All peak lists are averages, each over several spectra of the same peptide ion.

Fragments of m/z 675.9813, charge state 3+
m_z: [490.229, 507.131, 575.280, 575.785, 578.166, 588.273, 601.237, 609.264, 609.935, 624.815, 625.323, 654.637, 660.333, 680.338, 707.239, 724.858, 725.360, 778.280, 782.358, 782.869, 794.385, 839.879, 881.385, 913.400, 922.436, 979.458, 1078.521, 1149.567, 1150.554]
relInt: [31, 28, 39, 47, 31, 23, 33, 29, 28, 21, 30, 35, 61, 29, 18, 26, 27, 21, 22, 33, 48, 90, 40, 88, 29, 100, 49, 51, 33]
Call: SLM[+15.9949]DDEAVAVGGANHSHATK
Estimated probability: 99%
Modified residues: oxidation on M3
Elemental formula: C82H132N26O32S
Matched intensity: 90%
Stretches of unproven order: S1-L2, G12-A13, H15-K20
Ion assignments:
ion	m/z
y10 2+	490.229
int M[+15.9949]DDE	507.131
y12 2+	575.280
y12 2+ 13C	575.785
y18 3+	609.264
y13 2+	624.815
y13 2+ 13C	625.323
p-CH4SO 3+	654.637
y14 2+	660.333
y6	680.338
b6	707.239
y15 2+	724.858
y15 2+ 13C	725.360
b7	778.280
y16 2+	782.358
y16 2+ 13C	782.869
y7	794.385
y17 2+	839.879
b18-NH3 2+	881.385
y18 2+	913.400
y9	922.436
y10	979.458
y11	1078.521
y12	1149.567
y12 13C	1150.554

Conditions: Taxon: Zea mays. Fragmentation method: CID.